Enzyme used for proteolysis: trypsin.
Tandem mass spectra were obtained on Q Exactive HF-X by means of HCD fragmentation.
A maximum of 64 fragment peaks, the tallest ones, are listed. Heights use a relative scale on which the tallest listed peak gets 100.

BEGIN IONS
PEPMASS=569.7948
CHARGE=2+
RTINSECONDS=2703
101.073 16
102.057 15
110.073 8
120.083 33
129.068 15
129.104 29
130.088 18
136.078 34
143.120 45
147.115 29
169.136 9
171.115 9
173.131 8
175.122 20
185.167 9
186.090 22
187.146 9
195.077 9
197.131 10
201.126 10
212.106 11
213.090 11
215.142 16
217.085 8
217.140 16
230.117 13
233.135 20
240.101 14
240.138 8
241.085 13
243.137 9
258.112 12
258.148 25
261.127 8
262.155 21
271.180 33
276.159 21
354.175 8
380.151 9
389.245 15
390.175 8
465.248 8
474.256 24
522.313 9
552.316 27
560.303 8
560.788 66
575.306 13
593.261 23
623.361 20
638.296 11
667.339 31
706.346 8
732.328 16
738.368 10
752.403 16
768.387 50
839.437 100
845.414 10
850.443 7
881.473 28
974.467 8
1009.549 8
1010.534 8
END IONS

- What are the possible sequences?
  QELTDYLEK - 99%

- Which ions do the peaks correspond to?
  101.073 a1; 102.057 imm E; 129.104 y1-H2O; 130.088 y1-NH3; 136.078 imm Y; 147.115 y1; 230.117 a2; 240.101 b2-H2O; 241.085 b2-NH3; 258.112 b2; 258.148 y2-H2O; 276.159 y2; 354.175 b3-NH3; 380.151 int(TDY); 389.245 y3; 552.316 y4; 560.788 precursor-H2O^2; 667.339 y5; 732.328 b6-H2O; 768.387 y6; 845.414 b7-H2O; 881.473 y7; 974.467 b8-H2O
Likely co-fragmented peptide: GAGISETFTVR/2 at m/z 569.31, with 129.068 b2; 175.122 y1; 186.090 b3; 522.313 y4; 623.361 y5; 752.403 y6; 839.437 y7; 1009.549 y9